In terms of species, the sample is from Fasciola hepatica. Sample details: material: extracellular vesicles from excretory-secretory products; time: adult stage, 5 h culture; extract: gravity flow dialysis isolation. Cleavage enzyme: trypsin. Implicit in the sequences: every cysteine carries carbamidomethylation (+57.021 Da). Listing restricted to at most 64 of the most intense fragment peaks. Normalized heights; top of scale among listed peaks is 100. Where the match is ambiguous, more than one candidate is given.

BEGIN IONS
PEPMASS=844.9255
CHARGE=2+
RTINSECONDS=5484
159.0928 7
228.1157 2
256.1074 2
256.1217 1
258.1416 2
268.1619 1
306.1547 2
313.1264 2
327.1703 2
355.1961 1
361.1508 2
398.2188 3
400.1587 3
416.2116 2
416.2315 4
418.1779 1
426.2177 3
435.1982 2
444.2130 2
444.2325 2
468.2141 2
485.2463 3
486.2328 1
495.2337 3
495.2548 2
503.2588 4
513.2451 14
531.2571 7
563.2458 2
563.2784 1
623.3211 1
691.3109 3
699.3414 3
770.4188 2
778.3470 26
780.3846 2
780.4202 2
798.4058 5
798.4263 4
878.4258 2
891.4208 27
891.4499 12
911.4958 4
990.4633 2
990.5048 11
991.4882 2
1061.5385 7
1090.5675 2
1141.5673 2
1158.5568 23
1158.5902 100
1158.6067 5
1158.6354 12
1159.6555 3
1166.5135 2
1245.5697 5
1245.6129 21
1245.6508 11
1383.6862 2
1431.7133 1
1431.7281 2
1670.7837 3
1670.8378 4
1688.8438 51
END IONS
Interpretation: LGSWSPAVISQQEMR
Confidence: secure, 99%
Mods: none
Intensity explained: 71%
Bonds covered: 10 of 14
Precursor neutral mass: 1687.836 Da
Peak assignments:
159.0928	W immonium
258.1416	b3
268.1619	internal PAV
306.1547	y2
355.1961	internal SPAV
361.1508	internal SWS
418.1779	y3-NH3
426.2177	b4-H2O
435.1982	y3
444.2325	b4
503.2588	a5
513.2451	b5-H2O
531.2571	b5
623.3211	y11++
691.3109	y5
699.3414	b7
770.4188	a8
778.3470	y6
798.4058	b8
891.4208	y7
911.4958	b9
990.5048	y8
1061.5385	y9
1141.5673	y10-NH3
1158.5902	y10
1245.6129	y11
1383.6862	b13
1431.7133	y12
1688.8438	p